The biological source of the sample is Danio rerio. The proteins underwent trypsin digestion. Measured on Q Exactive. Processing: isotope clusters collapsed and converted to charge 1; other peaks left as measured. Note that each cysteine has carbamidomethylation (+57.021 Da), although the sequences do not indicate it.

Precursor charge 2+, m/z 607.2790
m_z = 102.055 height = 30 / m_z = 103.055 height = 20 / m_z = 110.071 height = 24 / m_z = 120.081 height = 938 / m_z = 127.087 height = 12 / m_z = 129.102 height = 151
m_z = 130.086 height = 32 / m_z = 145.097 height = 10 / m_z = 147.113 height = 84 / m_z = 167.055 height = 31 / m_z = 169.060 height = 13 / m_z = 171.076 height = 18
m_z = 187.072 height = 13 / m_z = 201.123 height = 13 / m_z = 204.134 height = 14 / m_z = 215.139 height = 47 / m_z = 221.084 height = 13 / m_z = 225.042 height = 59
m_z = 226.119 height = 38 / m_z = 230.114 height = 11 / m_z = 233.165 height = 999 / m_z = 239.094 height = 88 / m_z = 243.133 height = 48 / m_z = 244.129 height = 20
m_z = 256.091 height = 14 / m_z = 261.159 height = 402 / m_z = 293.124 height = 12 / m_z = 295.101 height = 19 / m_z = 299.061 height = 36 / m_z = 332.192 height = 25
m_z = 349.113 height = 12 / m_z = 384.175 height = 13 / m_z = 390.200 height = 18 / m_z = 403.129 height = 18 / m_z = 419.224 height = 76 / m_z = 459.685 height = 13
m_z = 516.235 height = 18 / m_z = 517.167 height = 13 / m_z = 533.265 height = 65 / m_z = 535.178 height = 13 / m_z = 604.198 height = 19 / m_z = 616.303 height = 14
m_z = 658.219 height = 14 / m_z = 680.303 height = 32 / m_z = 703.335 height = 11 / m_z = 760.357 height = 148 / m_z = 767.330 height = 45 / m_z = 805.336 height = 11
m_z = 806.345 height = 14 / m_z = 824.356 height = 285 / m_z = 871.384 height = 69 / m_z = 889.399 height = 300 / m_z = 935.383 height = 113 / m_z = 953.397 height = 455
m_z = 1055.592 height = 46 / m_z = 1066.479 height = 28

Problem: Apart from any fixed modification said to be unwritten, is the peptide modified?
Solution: Yes. Modification list: oxidation on M6.

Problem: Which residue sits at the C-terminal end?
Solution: Lysine [K].

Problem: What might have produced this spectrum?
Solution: FLEGSM(+15.99)NSANK 99%

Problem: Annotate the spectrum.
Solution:
y1+ 147.113
y3+ 332.192
y4+ 419.224
y5+ 533.265
y6+ 680.303
y7+ 767.330
y7++ 384.175
y8+ 824.356
y10+ 1066.479
b2+ 261.159
b3+ 390.200
b9+ 953.397
y1-H2O+ 129.102
y1-NH3+ 130.086
y2-NH3+ 244.129
y6-CH4SO+ 616.303
y7-CH4SO+ 703.335
y8-CH4SO+ 760.357
y8-H2O+ 806.345
y9-CH4SO+ 889.399
b9-H2O+ 935.383
a2+ 233.165
int EG-H2O 169.060
int EG 187.072
int LE-CO 215.139
int LE 243.133
E immonium 102.055
F immonium 120.081